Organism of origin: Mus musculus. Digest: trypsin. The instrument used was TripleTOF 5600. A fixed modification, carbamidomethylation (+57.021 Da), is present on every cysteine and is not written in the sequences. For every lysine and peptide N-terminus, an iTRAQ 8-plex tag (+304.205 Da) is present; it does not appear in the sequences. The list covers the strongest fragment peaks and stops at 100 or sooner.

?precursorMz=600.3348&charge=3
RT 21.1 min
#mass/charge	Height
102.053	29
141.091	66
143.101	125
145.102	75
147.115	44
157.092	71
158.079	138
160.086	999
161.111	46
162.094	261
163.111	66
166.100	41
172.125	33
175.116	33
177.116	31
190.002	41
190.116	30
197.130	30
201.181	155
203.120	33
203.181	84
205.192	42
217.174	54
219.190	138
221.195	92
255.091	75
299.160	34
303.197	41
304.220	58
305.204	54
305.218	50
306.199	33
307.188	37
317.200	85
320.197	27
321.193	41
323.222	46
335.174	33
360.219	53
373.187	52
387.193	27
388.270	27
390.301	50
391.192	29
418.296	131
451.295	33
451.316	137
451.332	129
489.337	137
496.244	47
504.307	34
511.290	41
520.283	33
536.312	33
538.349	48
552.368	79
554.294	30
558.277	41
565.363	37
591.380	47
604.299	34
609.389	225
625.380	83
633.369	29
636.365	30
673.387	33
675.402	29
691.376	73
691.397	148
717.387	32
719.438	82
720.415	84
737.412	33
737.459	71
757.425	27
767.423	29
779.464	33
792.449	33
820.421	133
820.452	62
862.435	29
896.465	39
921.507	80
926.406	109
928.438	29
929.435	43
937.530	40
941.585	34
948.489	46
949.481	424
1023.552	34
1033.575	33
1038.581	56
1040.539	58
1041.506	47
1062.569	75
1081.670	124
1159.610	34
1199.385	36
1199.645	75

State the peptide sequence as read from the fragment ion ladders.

Charge 3+ and m/z 600.3348 put the neutral mass of the precursor at 1797.983 Da.

y ions, from the C-terminus, starting at water plus a proton (19.018):
y1 451.316: +432.298 = K(+304.21)
y2 552.368: +101.052 = T
y3 609.389: +57.021 = G
y4 737.459: +128.070 = Q
What is left from the last y ion to MH+: 1061.53 = a gap, left open

b ions, from the N-terminus, starting at a proton (1.007):
b1 418.296: +417.289 = L/I with the terminal +304.21
b2 489.337: +71.041 = A
b4 691.397: +202.060 = a gap consistent with A + M, or D + S
b5 820.421: +129.024 = E
b6 949.481: +129.060 = E
b7 1062.569: +113.088 = L/I

So far the sequence reads LA[202.060]EELQGTK, with masses in place of the unread parts. Mass does not tell L from I, so L stands for either.

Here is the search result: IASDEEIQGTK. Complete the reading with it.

Gap 202.060 -> SD (202.059)
Calculated mass 1797.993 Da; observed 1797.983 Da.

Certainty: 99%
Annotated peaks: 451.316 = y1, 552.368 = y2, 609.389 = y3, 737.459 = y4, 418.296 = b1, 489.337 = b2, 691.397 = b4, 820.421 = b5, 949.481 = b6, 1062.569 = b7, 591.380 = y3-H2O, 719.438 = y4-H2O, 720.415 = y4-NH3, 360.219 = y4-H2O^2, 673.387 = b4-H2O, 390.301 = a1